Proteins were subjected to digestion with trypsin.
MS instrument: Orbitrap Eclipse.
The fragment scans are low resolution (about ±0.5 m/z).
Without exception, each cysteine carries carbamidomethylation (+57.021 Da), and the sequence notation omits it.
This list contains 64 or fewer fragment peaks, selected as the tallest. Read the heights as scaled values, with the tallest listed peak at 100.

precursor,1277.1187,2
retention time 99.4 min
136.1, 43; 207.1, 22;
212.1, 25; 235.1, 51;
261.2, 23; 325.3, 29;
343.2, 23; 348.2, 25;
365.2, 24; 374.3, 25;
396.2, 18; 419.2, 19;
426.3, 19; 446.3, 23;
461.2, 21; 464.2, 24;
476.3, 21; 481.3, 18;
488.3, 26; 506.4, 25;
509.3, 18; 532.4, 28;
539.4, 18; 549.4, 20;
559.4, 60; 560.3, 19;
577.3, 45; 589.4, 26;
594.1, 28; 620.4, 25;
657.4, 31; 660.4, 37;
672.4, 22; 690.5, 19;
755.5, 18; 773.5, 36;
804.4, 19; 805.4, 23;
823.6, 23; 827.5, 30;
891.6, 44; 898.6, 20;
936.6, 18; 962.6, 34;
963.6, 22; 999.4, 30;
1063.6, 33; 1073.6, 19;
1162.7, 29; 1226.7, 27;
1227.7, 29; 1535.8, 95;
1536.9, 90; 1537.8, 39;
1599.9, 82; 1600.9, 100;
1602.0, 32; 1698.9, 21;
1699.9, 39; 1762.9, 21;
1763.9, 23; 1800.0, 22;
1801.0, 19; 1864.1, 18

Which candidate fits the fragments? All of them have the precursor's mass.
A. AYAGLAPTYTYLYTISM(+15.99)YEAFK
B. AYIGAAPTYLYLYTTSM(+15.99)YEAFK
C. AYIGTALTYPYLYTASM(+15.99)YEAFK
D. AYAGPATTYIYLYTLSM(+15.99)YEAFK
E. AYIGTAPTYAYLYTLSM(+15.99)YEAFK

AYIGTALTYPYLYTASM(+15.99)YEAFK, candidate C.

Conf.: 99%
Explained peaks: 136.1 = Y immonium; 207.1 = a2; 235.1 = b2; 348.2 = b3; 365.2 = y3; 476.3 = y4-H2O; 488.3 = b5-H2O; 506.4 = b5; 549.4 = a6; 559.4 = b6-H2O; 560.3 = b6-H2O isotope; 577.3 = b6; 657.4 = y5; 672.4 = b7-H2O; 690.5 = b7; 773.5 = b8-H2O; 804.4 = y6; 891.6 = y7; 936.6 = b9-H2O; 962.6 = y8; 963.6 = y8 isotope; 1063.6 = y9; 1226.7 = y10; 1599.9 = y13; 1600.9 = y13 isotope; 1762.9 = y14; 1763.9 = y14 isotope; 1864.1 = y15